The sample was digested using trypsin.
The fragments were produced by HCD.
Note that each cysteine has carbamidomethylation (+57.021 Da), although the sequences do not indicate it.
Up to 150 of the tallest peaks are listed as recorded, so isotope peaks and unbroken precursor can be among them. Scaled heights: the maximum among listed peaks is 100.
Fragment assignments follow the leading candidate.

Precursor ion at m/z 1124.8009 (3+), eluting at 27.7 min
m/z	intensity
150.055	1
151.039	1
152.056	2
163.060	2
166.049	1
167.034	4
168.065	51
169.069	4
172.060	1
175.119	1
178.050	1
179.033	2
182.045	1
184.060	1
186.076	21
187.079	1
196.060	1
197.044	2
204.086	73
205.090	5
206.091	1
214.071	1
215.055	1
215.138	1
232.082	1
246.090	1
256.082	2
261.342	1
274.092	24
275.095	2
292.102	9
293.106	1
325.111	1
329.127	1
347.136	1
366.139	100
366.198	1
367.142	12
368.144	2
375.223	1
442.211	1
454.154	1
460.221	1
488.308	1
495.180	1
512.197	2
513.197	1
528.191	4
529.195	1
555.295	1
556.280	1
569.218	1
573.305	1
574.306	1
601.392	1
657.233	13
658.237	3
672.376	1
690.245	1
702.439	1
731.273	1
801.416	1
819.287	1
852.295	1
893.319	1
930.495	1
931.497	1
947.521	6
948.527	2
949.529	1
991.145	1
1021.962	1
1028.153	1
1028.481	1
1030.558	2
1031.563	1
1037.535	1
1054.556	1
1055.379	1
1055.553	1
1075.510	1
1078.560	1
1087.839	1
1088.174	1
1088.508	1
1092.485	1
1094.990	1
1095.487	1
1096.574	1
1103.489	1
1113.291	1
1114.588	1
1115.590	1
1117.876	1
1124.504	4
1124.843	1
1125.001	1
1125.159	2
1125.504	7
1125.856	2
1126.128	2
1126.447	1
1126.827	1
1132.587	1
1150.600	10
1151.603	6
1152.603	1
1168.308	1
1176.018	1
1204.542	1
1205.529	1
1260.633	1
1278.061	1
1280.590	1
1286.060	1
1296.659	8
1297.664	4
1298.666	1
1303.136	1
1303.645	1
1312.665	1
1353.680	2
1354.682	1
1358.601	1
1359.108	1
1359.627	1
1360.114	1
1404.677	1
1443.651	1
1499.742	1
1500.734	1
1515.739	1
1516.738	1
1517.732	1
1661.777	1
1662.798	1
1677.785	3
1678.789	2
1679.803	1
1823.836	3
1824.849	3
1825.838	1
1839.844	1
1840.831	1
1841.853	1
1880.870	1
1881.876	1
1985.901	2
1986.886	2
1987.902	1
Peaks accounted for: 488.308 = y4+, 573.305 = b5+, 442.211 = b4-H2O+, 168.065 = HexNAc-2H2O oxonium, 186.076 = HexNAc-H2O oxonium, 204.086 = HexNAc oxonium, 274.092 = NeuAc-H2O oxonium, 292.102 = NeuAc oxonium, 366.139 = HexHexNAc oxonium, 512.197 = HexHexNAcFuc oxonium, 528.191 = Hex2HexNAc oxonium, 657.233 = HexHexNAcNeuAc oxonium, 947.521 = Y0+, 1150.600 = Y1+, 1296.659 = Y1+Fuc+, 1353.680 = Y2+, 1499.742 = Y2+Fuc+, 1515.739 = Y3+, 1677.785 = Y4+, 1839.844 = Y5+, 215.138 = internal TL, 169.069 = HexNAc-2H2O oxonium isotope, 187.079 = HexNAc-H2O oxonium isotope, 205.090 = HexNAc oxonium isotope, 206.091 = HexNAc oxonium 2nd isotope, 275.095 = NeuAc-H2O oxonium isotope, 293.106 = NeuAc oxonium isotope, 367.142 = HexHexNAc oxonium isotope, 368.144 = HexHexNAc oxonium 2nd isotope, 513.197 = HexHexNAcFuc oxonium isotope, 529.195 = Hex2HexNAc oxonium isotope, 574.306 = b5+ isotope, 658.237 = HexHexNAcNeuAc oxonium isotope, 948.527 = Y0+ isotope, 949.529 = Y0+ 2nd isotope, 1151.603 = Y1+ isotope, 1152.603 = Y1+ 2nd isotope, 1297.664 = Y1+Fuc+ isotope, 1298.666 = Y1+Fuc+ 2nd isotope, 1354.682 = Y2+ isotope, 1500.734 = Y2+Fuc+ isotope, 1516.738 = Y3+ isotope, 1517.732 = Y3+ 2nd isotope, 1678.789 = Y4+ isotope, 1679.803 = Y4+ 2nd isotope
Interpretation: N[Glycan:HexNAc5Hex6Fuc1NeuAc1]MTLLVEK
How sure: 0.90
Modifications: an N-glycan of composition HexNAc5Hex6Fuc1NeuAc1 on N1; Chemical formula: C134H226N16O80S; Error: -0.6 ppm; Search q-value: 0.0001